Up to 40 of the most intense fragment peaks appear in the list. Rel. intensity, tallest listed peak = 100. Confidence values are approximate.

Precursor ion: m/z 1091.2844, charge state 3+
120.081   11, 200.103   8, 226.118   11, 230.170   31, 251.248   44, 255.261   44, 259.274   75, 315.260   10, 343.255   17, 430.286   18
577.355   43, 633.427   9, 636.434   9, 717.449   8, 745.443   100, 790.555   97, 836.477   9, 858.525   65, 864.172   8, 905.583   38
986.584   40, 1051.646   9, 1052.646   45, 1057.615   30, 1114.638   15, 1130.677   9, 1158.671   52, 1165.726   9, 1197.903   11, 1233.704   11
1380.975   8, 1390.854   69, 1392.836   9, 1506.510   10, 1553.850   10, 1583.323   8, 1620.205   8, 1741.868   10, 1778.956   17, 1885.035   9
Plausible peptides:
1. [TMT6plex]-ISFPAIQATPSFSSAFPQIFN[Deamidated]GK[TMT6plex]K[TMT6plex] [99%]
Formula: C146[13C]12H242N31[15N]3O40 | Mass error: +1.6 ppm | Backbone bonds with an ion: 13 of 23 | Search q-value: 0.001 | Precursor neutral mass: 3270.831 Da
Assigned peaks:
mz,ion
790.555,y(3)
905.583,y(4)
1052.646,y(5)
1165.726,y(6)
1390.854,y(8)
343.255,b(1)
430.286,b(2)
577.355,b(3)
745.443,b(5)
858.525,b(6)
986.584,b(7)
1057.615,b(8)
1158.671,b(9)
315.260,a(1)
717.449,a(5)
1130.677,a(9)
200.103,internal QA
226.118,internal PQ
120.081,imm(F)
230.170,whole tag

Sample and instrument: Sample source (organism): Mytilus galloprovincialis. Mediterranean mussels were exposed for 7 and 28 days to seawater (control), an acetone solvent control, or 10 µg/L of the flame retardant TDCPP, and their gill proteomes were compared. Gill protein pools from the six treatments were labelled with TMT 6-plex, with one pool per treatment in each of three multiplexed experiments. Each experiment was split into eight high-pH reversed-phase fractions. Conditions of this sample: run type: fraction series; material: gills; mixed conditions: control, solvent control (acetone) and TDCPP 10 µg/L at 7 and 28 days; extract: high pH reversed-phase peptide fraction; fraction: fraction 8. Digested with trypsin. The spectra were recorded on LTQ Orbitrap Elite.